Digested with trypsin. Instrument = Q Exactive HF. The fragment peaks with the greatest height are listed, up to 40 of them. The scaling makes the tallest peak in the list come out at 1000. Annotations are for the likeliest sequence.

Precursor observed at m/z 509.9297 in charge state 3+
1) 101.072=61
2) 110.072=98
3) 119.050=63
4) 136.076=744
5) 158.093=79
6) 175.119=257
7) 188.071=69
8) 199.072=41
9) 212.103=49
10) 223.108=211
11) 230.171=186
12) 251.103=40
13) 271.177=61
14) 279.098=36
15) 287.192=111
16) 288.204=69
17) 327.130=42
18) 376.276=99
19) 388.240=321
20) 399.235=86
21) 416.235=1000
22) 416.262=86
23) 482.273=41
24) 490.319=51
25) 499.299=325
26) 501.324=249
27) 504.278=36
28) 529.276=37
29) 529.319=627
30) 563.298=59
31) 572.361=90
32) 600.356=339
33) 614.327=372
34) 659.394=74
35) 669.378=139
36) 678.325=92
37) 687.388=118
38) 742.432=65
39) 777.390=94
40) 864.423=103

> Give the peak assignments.
y_1+ at 175.119 | y_2+ at 288.204 | y_3+ at 416.262 | y_4+ at 563.298 | y_5+ at 678.325 | b_1+ at 287.192 | b_2+ at 416.235 | b_3+ at 529.319 | b_4+ at 600.356 | b_5+ at 687.388 | y_1-NH3+ at 158.093 | y_2-NH3+ at 271.177 | y_3-NH3+ at 399.235 | y_4-CH4SO+ at 499.299 | y_5-CH4SO+ at 614.327 | y_6-CH4SO+ at 777.390 | y_7-CH4SO+ at 864.423 | b_5-H2O+ at 669.378 | a_2+ at 388.240 | a_3+ at 501.324 | a_4+ at 572.361 | a_5+ at 659.394 | internal SY-CO at 223.108 | internal SY at 251.103 | internal YD at 279.098 | imm(Q) at 101.072 | imm(Y) at 136.076 | whole tag at 230.171

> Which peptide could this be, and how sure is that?
[+229.1629]-GELASYDM[+15.9949]QLR [99%]

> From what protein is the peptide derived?
Isocitrate dehydrogenase [NAD] subunit, mitochondrial (Idh3b, Q91VA7), residues 122 to 132.